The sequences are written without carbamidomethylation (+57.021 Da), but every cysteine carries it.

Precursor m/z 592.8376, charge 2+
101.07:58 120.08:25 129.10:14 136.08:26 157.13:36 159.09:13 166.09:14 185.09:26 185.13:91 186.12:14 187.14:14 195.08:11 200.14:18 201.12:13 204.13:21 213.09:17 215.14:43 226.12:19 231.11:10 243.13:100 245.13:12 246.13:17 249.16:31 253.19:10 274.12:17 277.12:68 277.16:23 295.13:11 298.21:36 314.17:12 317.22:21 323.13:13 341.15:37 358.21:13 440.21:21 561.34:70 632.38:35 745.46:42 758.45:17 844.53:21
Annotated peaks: {"y_2 +GK": 204.13, "y_3 +L": 317.22, "y_5 +PF": 561.34, "y_6 +A": 632.38, "y_7 +I": 745.46, "y_8 +V": 844.53, "b_2 +DP": 213.09, "b_3 +Q": 341.15, "b_4 +V": 440.21, "y_1-H2O": 129.10, "y_2-H2O": 186.12, "b_2-H2O": 195.08, "b_3-H2O": 323.13, "a_2": 185.09, "internal PFL": 358.21, "immonium Q": 101.07, "immonium F": 120.08}
Putative peptide: DPQVIAPFLGK (99%)
Modifications: none
Formula: C56H89N13O15
Calculated mass: 1183.6601 Da
Mass error: +0.5 ppm
Share of listed intensity explained: 41%
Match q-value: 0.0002
Organism: Saccharomyces cerevisiae
Measured neutral mass: 1183.661 Da

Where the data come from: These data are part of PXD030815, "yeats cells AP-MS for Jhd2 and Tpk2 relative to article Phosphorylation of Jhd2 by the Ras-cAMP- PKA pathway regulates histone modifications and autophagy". Derived from Saccharomyces cerevisiae. Yeast grown in YPD to OD600 1.0; bead-beater lysis; anti-FLAG or IgG bead pull-down of tagged bait; on-bead reduction, alkylation, trypsin digestion; C18 desalting; nanoLC (PepMap C18, 70 min gradient) on Q Exactive HF, DDA; Proteome Discoverer search with phosphosites. Sample details: material: affinity-purified protein complexes from cell lysate; medium: YPD rich medium; time: grown to OD600 1.0; extract: anti-FLAG or IgG bead affinity purification, on-bead trypsin digest. The digestion used trypsin. Instrument used: Q Exactive HF. Fragmentation used: HCD.